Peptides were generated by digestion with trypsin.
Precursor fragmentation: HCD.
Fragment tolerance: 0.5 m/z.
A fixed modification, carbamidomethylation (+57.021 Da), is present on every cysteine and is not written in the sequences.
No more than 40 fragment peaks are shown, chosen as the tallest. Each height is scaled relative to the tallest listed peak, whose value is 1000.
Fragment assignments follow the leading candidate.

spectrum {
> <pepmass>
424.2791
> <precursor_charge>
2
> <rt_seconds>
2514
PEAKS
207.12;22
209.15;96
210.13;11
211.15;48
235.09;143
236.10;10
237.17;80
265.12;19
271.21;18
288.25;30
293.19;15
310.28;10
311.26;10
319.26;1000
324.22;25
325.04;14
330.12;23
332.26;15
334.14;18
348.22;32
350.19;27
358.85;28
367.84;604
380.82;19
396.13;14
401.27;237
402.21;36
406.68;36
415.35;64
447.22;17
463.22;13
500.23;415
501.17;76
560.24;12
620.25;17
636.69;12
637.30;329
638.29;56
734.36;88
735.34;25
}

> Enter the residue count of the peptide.
7 amino acid residues.

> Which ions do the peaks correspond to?
319.26 is y5^2+ | 367.84 is y6^2+ | 500.23 is y4 | 637.30 is y5 | 401.27 is y3 | 734.36 is y6 | 501.17 is y4 13C | 415.35 is precursor-18^2+ | 638.29 is y5 13C | 211.15 is b2 | 402.21 is y3 13C | 348.22 is b3 | 288.25 is y2 | 735.34 is y6 13C | 330.12 is b3-18

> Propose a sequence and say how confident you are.
1. LPHVLLR [confident]

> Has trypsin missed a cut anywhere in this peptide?
No site was missed.